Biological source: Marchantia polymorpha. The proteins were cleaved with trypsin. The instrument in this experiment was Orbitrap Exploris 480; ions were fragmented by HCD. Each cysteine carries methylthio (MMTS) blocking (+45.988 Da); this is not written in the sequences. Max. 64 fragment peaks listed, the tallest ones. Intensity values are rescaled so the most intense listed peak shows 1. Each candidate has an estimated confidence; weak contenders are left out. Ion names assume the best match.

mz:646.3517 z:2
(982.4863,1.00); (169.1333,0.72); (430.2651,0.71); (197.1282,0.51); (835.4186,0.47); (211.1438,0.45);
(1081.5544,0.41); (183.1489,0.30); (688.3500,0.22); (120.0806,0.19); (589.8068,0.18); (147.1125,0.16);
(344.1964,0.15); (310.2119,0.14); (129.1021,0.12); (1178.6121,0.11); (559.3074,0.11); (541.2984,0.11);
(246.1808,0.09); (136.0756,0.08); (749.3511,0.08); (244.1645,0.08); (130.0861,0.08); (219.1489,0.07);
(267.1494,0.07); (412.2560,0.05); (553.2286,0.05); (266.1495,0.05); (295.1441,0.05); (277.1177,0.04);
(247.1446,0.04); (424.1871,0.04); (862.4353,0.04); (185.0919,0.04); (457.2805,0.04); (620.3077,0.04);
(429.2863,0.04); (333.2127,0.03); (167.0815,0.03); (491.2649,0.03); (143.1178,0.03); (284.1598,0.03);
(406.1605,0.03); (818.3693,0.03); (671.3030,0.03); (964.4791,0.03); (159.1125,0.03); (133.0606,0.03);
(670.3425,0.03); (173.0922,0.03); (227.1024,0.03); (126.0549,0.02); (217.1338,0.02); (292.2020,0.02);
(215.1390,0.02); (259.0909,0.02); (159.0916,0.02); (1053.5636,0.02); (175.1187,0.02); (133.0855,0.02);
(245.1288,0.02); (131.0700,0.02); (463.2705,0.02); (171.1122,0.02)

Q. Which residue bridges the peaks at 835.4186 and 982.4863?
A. The spacing of 147.0677 matches phenylalanine (F), whose residue mass is 147.0684.

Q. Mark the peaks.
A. 982.4863 [y8] | 169.1333 [internal PV-CO] | 430.2651 [y4] | 197.1282 [internal PV] | 835.4186 [y7] | 211.1438 [b2] | 1081.5544 [y9] | 183.1489 [a2] | 688.3500 [y6] | 120.0806 [Imm-F] | 589.8068 [y10++] | 147.1125 [y1] | 344.1964 [internal PVF] | 310.2119 [b3] | 129.1021 [y1-H2O] | 1178.6121 [y10] | 559.3074 [y5] | 541.2984 [y5-H2O] | 246.1808 [y2] | 749.3511 [internal PVFFEE] | 130.0861 [y1-NH3] | 219.1489 [internal VF-CO] | 267.1494 [internal FF-CO] | 412.2560 [y4-H2O] | 553.2286 [internal FFEE] | 266.1495 [internal PSV-H2O] | 295.1441 [internal FF] | 277.1177 [internal FE] | 247.1446 [internal VF] | 424.1871 [internal FFE] | 862.4353 [b7] | 185.0919 [internal PS] | 457.2805 [b4] | 620.3077 [internal PVFFE] | 429.2863 [a4] | 333.2127 [y3] | 167.0815 [internal PS-H2O] | 491.2649 [internal PVFF] | 284.1598 [internal PSV] | 406.1605 [internal FEE] | 964.4791 [y8-H2O] | 670.3425 [y6-H2O] | 227.1024 [internal EP] | 292.2020 [b3-H2O] | 259.0909 [internal EE]

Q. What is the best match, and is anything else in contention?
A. LPVFFEEPSVK
Match probability: 0.99

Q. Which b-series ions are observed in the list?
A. b2, b3, b4 and b7.